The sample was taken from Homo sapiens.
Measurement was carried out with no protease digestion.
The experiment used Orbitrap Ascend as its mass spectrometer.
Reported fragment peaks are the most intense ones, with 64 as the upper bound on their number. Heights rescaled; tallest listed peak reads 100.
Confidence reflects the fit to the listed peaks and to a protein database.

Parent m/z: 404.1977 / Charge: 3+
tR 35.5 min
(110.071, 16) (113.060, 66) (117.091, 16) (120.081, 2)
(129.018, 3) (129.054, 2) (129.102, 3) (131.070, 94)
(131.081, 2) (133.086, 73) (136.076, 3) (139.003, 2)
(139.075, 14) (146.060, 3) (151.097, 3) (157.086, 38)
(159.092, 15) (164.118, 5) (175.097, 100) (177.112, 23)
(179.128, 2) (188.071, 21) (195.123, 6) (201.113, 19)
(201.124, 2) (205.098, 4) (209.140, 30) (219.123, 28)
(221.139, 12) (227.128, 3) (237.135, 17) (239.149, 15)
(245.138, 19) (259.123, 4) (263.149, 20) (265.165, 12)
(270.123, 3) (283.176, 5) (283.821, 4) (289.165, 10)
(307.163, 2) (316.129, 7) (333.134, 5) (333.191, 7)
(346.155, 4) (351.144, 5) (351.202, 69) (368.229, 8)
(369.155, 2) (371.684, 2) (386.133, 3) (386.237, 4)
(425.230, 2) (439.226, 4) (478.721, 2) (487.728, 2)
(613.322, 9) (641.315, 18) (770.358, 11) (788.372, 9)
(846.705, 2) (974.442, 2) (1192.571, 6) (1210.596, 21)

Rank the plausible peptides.
HVPSRYHEW - 95%

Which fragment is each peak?
110.071 immonium H; 136.076 immonium Y; 159.092 immonium W; 205.098 y1; 209.140 a2; 219.123 b2-H2O; 237.135 b2; 289.165 b5++; 316.129 y2-H2O; 439.226 b7++; 478.721 y7-H2O++; 487.728 y7++; 974.442 y7

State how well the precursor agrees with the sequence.
The expected m/z is 404.1966, making the error +2.7 ppm.

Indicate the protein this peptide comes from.
Alpha/beta-tubulin-N-acetyltransferase 9 (NAT9, Q9BTE0), residues 23 to 31.